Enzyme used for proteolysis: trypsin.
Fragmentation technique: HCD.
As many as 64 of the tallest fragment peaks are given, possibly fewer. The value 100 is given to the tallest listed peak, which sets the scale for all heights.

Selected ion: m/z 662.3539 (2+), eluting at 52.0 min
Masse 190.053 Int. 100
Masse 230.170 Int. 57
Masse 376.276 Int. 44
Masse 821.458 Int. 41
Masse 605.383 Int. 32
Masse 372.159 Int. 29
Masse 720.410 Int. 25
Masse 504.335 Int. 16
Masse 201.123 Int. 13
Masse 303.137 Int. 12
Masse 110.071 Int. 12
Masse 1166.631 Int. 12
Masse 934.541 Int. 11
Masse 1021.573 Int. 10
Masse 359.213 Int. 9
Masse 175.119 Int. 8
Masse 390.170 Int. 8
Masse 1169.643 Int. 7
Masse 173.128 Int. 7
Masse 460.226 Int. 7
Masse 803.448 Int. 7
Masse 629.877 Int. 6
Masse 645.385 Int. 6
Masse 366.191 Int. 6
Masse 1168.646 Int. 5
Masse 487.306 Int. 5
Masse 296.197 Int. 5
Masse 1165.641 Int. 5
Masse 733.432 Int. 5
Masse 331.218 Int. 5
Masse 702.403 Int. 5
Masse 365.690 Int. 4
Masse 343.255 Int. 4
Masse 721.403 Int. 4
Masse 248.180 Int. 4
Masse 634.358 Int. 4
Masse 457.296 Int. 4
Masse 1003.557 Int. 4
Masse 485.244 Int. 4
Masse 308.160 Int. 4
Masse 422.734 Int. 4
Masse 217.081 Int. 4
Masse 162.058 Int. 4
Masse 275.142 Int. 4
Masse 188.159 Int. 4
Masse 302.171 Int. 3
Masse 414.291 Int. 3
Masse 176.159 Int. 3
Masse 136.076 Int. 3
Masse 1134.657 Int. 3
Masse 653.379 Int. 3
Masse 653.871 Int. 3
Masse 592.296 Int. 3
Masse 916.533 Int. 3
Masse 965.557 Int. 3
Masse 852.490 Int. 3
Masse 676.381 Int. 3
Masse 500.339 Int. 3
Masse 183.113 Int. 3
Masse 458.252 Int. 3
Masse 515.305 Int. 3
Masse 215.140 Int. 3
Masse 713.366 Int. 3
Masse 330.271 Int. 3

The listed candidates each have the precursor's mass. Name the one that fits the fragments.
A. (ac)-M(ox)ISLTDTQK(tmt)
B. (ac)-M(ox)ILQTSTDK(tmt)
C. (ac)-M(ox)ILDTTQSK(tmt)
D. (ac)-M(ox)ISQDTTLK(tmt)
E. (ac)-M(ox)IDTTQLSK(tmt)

(ac)-M(ox)ISLTDTQK(tmt), choice A. Matched b and y ions per candidate: 11 for A, 5 for B, 5 for C, 7 for D and 5 for E.

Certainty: 99%
Labelled peaks: 190.053 (b1); 230.170 (intact tag); 376.276 (y1); 821.458 (y5); 605.383 (y3); 372.159 (b3-H2O); 720.410 (y4); 504.335 (y2); 201.123 (internal IS); 303.137 (b2); 934.541 (y6); 1021.573 (y7); 390.170 (b3); 173.128 (internal IS-CO); 803.448 (y5-H2O); 487.306 (y2-NH3); 702.403 (y4-H2O); 1003.557 (y7-H2O); 485.244 (b4-H2O); 217.081 (internal TD); 162.058 (a1); 275.142 (a2); 302.171 (internal SLT); 1134.657 (y8); 916.533 (y6-H2O); 183.113 (internal IS-H2O); 215.140 (internal LT)